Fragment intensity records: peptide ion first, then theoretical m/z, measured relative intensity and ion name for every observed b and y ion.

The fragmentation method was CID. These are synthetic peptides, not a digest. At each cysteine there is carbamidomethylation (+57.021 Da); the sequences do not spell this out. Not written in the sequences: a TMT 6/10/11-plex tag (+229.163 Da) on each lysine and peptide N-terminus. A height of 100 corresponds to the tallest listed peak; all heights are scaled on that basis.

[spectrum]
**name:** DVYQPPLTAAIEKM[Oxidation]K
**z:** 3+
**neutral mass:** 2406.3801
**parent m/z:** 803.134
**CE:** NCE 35
m/z (Th)  Abundance  label
345.197  16.7  b(1)
376.276  16.7  y(1)
444.266  16.7  b(2)
607.329  16.7  b(3)
735.387  100.0  b(4)
739.954  16.7  y(9) 2+
788.481  33.3  y(10) 2+
837.007  100.0  y(11) 2+
943.045  16.7  b(13) 2+
982.568  16.7  y(13) 2+
1032.102  16.7  y(14) 2+

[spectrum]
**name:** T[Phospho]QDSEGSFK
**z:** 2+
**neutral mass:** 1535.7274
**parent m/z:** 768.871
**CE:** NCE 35
m/z (Th)  Abundance  label
376.276  21.0  y(1)
411.184  17.0  b(1)
442.240  1.0  y(6) 2+
523.344  12.0  y(2)
539.243  5.0  b(2)
563.783  1.0  y(8) 2+
610.376  11.0  y(3)
654.270  78.0  b(3)
667.398  42.0  y(4)
741.302  12.0  b(4)
796.440  11.0  y(5)
870.344  13.0  b(5)
883.472  100.0  y(6)
927.366  3.0  b(6)
998.499  21.0  y(7)
1014.398  7.0  b(7)
1126.558  36.0  y(8)
1161.466  8.0  b(8)

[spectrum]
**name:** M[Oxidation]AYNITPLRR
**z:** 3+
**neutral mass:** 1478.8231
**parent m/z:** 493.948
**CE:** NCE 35
m/z (Th)  Abundance  label
271.182  25.0  y(4) 2+
541.357  100.0  y(4)
653.363  50.0  b(9) 2+
725.349  50.0  b(4)

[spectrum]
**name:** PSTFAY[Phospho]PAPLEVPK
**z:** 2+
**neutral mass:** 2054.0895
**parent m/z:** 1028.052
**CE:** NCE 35
m/z (Th)  Abundance  label
376.276  10.0  y(1)
414.255  4.0  b(2)
473.328  100.0  y(2)
515.303  9.0  b(3)
572.397  19.0  y(3)
661.852  1.0  y(9) 2+
662.371  21.0  b(4)
701.440  10.0  y(4)
733.408  16.0  b(5)
814.524  3.0  y(5)
911.576  22.0  y(6)
976.438  54.0  b(6)
982.613  4.0  y(7)
1073.491  1.0  b(7)
1079.666  50.0  y(8)
1144.528  22.0  b(8)
1241.581  3.0  b(9)
1322.696  7.0  y(9)
1354.665  11.0  b(10)
1393.733  14.0  y(10)
1483.707  20.0  b(11)
1540.801  5.0  y(11)
1582.776  50.0  b(12)
1641.849  2.0  y(12)

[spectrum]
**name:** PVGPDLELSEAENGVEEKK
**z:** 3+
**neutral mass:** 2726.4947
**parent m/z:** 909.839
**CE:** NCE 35
m/z (Th)  Abundance  label
367.270  15.0  y(2) 2+
376.276  55.0  y(1)
426.291  35.0  b(2)
431.792  15.0  y(3) 2+
483.313  20.0  b(3)
496.313  10.0  y(4) 2+
545.847  5.0  y(5) 2+
574.358  65.0  y(6) 2+
631.379  55.0  y(7) 2+
695.393  100.0  b(5)
731.419  40.0  y(9) 2+
733.534  20.0  y(2)
795.941  20.0  y(10) 2+
808.477  20.0  b(6)
839.457  30.0  y(11) 2+
862.576  20.0  y(3)
895.999  35.0  y(12) 2+
937.519  45.0  b(7)
960.520  15.0  y(13) 2+
991.619  35.0  y(4)
1017.062  80.0  y(14) 2+
1050.603  15.0  b(8)
1090.687  20.0  y(5)
1123.102  50.0  y(16) 2+
1137.635  20.0  b(9)
1147.709  25.0  y(6)
1151.613  70.0  y(17) 2+
1176.620  35.0  b(18) 2+
1201.147  15.0  y(18) 2+
1261.752  20.0  y(7)
1266.678  15.0  b(10)
1337.715  5.0  b(11)
1390.794  5.0  y(8)
1461.831  5.0  y(9)
1466.758  10.0  b(12)
1590.874  5.0  y(10)

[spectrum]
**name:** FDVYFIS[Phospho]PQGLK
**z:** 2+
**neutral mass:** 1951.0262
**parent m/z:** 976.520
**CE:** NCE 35
m/z (Th)  Abundance  label
376.276  33.0  y(1)
377.239  9.0  b(1)
489.360  4.0  y(2)
492.266  30.0  b(2)
526.291  1.0  y(7) 2+
546.381  14.0  y(3)
591.334  17.0  b(3)
599.825  2.0  y(8) 2+
674.440  5.0  y(4)
681.357  2.0  y(9) 2+
730.891  4.0  y(10) 2+
754.397  21.0  b(4)
771.493  100.0  y(5)
901.466  32.0  b(5)
938.491  18.0  y(6)
1014.550  27.0  b(6)
1051.575  5.0  y(7)
1181.548  2.0  b(7)
1198.643  7.0  y(8)
1361.707  7.0  y(9)
1406.660  4.0  b(9)
1460.775  5.0  y(10)
1463.681  4.0  b(10)
1575.802  6.0  y(11)
1576.765  9.0  b(11)

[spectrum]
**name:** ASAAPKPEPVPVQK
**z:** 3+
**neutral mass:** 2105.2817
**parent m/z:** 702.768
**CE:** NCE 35
m/z (Th)  Abundance  label
301.207  25.0  b(1)
302.205  6.0  y(3) 2+
350.731  3.0  y(4) 2+
376.276  24.0  y(1)
388.239  7.0  b(2)
400.266  3.0  y(5) 2+
448.792  3.0  y(6) 2+
459.276  13.0  b(3)
492.816  70.0  b(6) 2+
504.334  20.0  y(2)
530.314  28.0  b(4)
541.342  3.0  b(7) 2+
561.840  9.0  y(8) 2+
603.403  38.0  y(3)
605.863  100.0  b(8) 2+
627.366  6.0  b(5)
654.390  36.0  b(9) 2+
740.469  4.0  y(9) 2+
752.450  4.0  b(11) 2+
788.995  34.0  y(10) 2+
799.524  4.0  y(5)
801.985  7.0  b(12) 2+
824.514  14.0  y(11) 2+
860.032  6.0  y(12) 2+
866.014  14.0  b(13) 2+
896.577  47.0  y(6)
903.548  45.0  y(13) 2+
984.624  6.0  b(6)
1025.619  1.0  y(7)
1122.672  21.0  y(8)
1210.720  2.0  b(8)
1406.841  2.0  b(10)

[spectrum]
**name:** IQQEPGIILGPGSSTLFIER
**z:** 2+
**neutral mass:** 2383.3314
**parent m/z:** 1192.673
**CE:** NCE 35
m/z (Th)  Abundance  label
343.254  5.0  b(1)
417.246  2.0  y(3)
471.313  17.0  b(2)
564.314  4.0  y(4)
582.306  1.0  y(11) 2+
599.371  24.0  b(3)
677.398  4.0  y(5)
728.414  75.0  b(4)
778.446  4.0  y(6)
825.467  4.0  b(5)
828.970  1.0  y(16) 2+
865.478  6.0  y(7)
882.488  12.0  b(6)
893.491  1.0  y(17) 2+
952.510  5.0  y(8)
995.572  40.0  b(7)
1009.531  4.0  y(9)
1106.584  27.0  y(10)
1108.656  38.0  b(8)
1163.605  58.0  y(11)
1221.740  28.0  b(9)
1276.690  39.0  y(12)
1278.762  18.0  b(10)
1389.774  36.0  y(13)
1432.836  2.0  b(12)
1502.858  5.0  y(14)
1519.868  2.0  b(13)
1559.879  6.0  y(15)
1606.900  2.0  b(14)
1656.932  100.0  y(16)
1707.948  2.0  b(15)
1785.974  10.0  y(17)
1821.032  2.0  b(16)
1914.033  4.0  y(18)
1968.100  2.0  b(17)

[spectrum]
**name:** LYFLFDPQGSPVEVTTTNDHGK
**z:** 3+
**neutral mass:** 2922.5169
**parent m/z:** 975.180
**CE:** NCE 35
m/z (Th)  Abundance  label
343.254  4.0  b(1)
376.276  5.0  y(1)
400.217  1.0  y(5) 2+
433.297  10.0  y(2)
450.740  2.0  y(6) 2+
501.264  2.0  y(7) 2+
506.318  6.0  b(2)
551.788  4.0  y(8) 2+
570.356  16.0  y(3)
601.322  4.0  y(9) 2+
653.386  12.0  b(3)
665.844  3.0  y(10) 2+
685.383  6.0  y(4)
715.378  1.0  y(11) 2+
763.904  25.0  y(12) 2+
766.470  17.0  b(4)
799.426  11.0  y(5)
807.420  3.0  y(13) 2+
835.931  11.0  y(14) 2+
899.960  2.0  y(15) 2+
900.474  14.0  y(6)
913.539  19.0  b(5)
948.487  79.0  y(16) 2+
1001.521  14.0  y(7)
1006.000  3.0  y(17) 2+
1028.565  100.0  b(6)
1079.534  6.0  y(18) 2+
1102.569  27.0  y(8)
1125.618  2.0  b(7)
1136.076  2.0  y(19) 2+
1201.637  12.0  y(9)
1209.611  4.0  y(20) 2+
1246.121  2.0  b(20) 2+
1253.677  8.0  b(8)
1274.631  3.0  b(21) 2+
1291.142  5.0  y(21) 2+
1310.698  4.0  b(9)
1330.680  7.0  y(10)
1397.730  19.0  b(10)
1429.748  2.0  y(11)
1526.801  10.0  y(12)
1593.851  2.0  b(12)
1670.855  1.0  y(14)
1722.894  2.0  b(13)
1821.962  2.0  b(14)

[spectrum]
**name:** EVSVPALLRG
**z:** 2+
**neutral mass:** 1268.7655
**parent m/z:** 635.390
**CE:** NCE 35
m/z (Th)  Abundance  label
232.140  2.0  y(2)
313.703  1.0  y(6) 2+
345.224  2.0  y(3)
359.213  51.0  b(1)
456.287  2.0  y(9) 2+
458.281  33.0  b(2)
529.346  4.0  y(5)
545.313  49.0  b(3)
597.874  72.0  b(9) 2+
644.382  53.0  b(4)
725.467  14.0  y(7)
741.434  3.0  b(5)
812.472  100.0  b(6)
911.567  57.0  y(9)
925.556  30.0  b(7)
1038.640  8.0  b(8)